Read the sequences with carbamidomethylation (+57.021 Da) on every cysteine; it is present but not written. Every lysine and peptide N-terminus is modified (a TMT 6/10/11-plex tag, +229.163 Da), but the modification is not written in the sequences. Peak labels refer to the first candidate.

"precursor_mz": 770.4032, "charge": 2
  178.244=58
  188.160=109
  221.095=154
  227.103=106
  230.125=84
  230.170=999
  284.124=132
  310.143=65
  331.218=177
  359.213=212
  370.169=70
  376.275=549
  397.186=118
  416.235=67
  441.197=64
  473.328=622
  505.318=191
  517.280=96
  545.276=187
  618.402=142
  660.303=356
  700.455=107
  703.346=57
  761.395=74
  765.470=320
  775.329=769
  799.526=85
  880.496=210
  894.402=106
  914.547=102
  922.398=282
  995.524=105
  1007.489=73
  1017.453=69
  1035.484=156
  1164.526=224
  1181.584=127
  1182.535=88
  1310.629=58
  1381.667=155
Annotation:
230.17: tag ion
331.22: a1
359.21: b1
376.28: y1
416.24: b2
505.32: y2
517.28: a3
545.28: b3
618.40: y3
660.30: b4
761.40: p-H2O++
765.47: y4
775.33: b5
880.50: y5
894.40: a6
922.40: b6
995.52: y6
1007.49: a7
1035.48: b7
1164.53: b8
1181.58: y8
Candidates, best first:
  EGEDDFLEK | firm, 99%
PTMs: only the fixed ones | Chemical formula: C62[13C]8H108N12[15N]2O24 | Calculated monoisotopic mass: 1538.7870 Da | Precursor error: +3.1 ppm | Intensity explained: 70% | Cleavages seen: 8 of 8 | Source protein: Methionine synthase (MTR, Q99707) | Location: 476-484 | Organism: Homo sapiens

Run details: Sampled organism(s): Homo sapiens. Sample details: material: secretome (cell culture supernatant). Enzymatic digestion was performed using trypsin. The instrument was Q Exactive.